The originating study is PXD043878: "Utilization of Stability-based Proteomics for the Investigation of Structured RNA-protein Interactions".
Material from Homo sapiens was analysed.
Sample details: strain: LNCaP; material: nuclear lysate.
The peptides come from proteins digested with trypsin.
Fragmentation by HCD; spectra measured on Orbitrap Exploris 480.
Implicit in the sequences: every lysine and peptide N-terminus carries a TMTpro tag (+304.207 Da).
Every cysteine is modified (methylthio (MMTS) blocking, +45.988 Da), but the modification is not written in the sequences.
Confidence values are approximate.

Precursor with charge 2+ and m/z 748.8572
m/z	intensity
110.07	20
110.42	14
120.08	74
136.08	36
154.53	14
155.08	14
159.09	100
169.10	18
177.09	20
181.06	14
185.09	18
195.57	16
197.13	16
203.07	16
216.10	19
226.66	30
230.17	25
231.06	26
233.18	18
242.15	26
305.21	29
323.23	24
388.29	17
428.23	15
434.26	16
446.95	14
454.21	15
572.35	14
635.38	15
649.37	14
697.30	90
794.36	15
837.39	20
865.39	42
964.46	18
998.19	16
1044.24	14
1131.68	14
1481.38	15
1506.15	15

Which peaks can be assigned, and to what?
b1 454.21
b3 697.30
b4 794.36
b5 865.39
b6 964.46
y2-18 242.15
a5 837.39
immonium W 159.09
tag ion 305.21

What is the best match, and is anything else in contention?
CNEPAVWSQL
How sure: 0.98
Other candidates: none found